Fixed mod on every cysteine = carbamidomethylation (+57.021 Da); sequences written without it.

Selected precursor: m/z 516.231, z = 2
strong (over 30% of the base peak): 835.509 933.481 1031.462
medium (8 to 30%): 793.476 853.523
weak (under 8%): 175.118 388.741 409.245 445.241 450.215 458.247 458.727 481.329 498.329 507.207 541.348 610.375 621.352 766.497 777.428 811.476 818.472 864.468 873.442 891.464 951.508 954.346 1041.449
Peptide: S(+79.97)RS(+79.97)PIRR (toss-up); S(+79.97)RS(+79.97)PLRR (toss-up)
Mass alone cannot separate the I and L versions.
Matched peaks for the leading candidate:
mz,ion
175.118,y1
541.348,y4
864.468,y6
610.375,y5-H3PO4
1031.462,parent

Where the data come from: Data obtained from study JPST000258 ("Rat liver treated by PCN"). The sample was obtained from Rattus rattus. Rats received repeated oral doses of the PXR agonist pregnenolone 16alpha-carbonitrile (PCN) for 7 days, and liver was analysed by transcriptomics, proteomics, phosphoproteomics and metabolomics to understand PXR roles in non-genotoxic signalling and energy homeostasis. Homogenate supernatant, membrane and cytosolic fractions were analysed. Conditions of this sample: material: liver. The enzyme used for digestion was trypsin. The instrument in this experiment was TripleTOF 5600.